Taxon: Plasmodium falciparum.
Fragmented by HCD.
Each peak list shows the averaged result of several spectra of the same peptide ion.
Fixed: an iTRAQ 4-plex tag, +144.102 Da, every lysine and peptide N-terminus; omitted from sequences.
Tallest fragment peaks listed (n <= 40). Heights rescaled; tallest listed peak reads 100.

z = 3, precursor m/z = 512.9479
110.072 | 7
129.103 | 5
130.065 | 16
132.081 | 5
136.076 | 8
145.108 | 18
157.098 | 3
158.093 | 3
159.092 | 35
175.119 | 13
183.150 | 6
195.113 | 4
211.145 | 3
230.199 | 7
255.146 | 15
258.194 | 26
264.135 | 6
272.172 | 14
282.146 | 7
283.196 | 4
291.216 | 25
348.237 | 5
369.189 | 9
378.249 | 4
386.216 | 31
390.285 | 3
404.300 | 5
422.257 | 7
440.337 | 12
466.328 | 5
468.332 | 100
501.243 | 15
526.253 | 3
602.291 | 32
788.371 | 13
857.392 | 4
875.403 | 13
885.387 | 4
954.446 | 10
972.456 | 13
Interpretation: IPLPPSWTDNPR
Estimated confidence: high
Other possibilities: -
Modified residues: only the fixed ones; Intensity explained: 80%; Stretches of unproven order: P2-L3
Peak identities: 145.108 is cleaved tag, 158.093 is y1-NH3+, 159.092 is imm W, 175.119 is y1+, 183.150 is int. PL-CO, 195.113 is int. PP, 211.145 is int. PL, 230.199 is a1+, 255.146 is y2-NH3+, 258.194 is b1+, 264.135 is int. PPS-H2O, 272.172 is y2+, 282.146 is int. PPS, 369.189 is y3-NH3+, 386.216 is y3+, 440.337 is a3+, 468.332 is b3+, 501.243 is y4+, 526.253 is y9-H2O++, 602.291 is y5+, 788.371 is y6+, 857.392 is y7-H2O+, 875.403 is y7+, 954.446 is y8-H2O+, 972.456 is y8+